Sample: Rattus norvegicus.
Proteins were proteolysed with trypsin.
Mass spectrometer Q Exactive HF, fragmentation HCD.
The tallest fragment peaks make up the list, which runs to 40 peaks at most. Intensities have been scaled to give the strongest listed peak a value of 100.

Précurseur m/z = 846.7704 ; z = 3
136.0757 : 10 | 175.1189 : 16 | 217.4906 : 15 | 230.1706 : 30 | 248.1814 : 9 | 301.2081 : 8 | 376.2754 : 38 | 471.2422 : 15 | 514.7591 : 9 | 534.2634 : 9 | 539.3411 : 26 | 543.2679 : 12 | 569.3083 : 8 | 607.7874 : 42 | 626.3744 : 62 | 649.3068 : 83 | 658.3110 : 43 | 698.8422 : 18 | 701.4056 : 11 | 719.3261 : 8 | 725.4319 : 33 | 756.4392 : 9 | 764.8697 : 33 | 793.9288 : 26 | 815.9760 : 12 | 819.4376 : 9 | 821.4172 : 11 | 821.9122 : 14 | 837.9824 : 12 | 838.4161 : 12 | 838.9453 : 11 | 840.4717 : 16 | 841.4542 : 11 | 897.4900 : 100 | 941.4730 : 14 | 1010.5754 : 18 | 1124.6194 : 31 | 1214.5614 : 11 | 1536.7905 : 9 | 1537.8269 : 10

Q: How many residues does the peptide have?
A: 20 residues long.

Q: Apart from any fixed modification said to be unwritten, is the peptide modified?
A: Yes, it carries a TMT 6/10/11-plex tag on the N-terminus and a TMT 6/10/11-plex tag on K20.

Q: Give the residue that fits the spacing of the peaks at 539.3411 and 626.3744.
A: The interval measures 87.0333 and matches serine (S), residue mass 87.0320.

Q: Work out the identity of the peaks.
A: {"136.0757": "imm. Y", "230.1706": "tag ion", "376.2754": "y1", "471.2422": "b7++", "514.7591": "b8++", "534.2634": "b9-H2O++", "539.3411": "y2", "543.2679": "b9++", "569.3083": "b3", "607.7874": "b10++", "626.3744": "y3", "649.3068": "b11-H2O++", "658.3110": "b11++", "698.8422": "b12-H2O++", "725.4319": "y4", "764.8697": "b13++", "821.4172": "b14++", "821.9122": "b14++ isotope", "840.4717": "y5", "897.4900": "y6", "941.4730": "b7", "1010.5754": "y7", "1124.6194": "y8", "1214.5614": "b10"}

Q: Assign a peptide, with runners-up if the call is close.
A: (tmt)-MHAGVTDSGETVNIGDVSYK(tmt), high, 99%

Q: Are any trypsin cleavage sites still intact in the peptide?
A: Count: 0.

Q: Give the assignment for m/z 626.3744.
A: At m/z 626.3744: y3, corresponding to the last 3 residues (SYK), charge 1+.

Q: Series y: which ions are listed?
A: y1, y2, y3, y4, y5, y6, y7 and y8.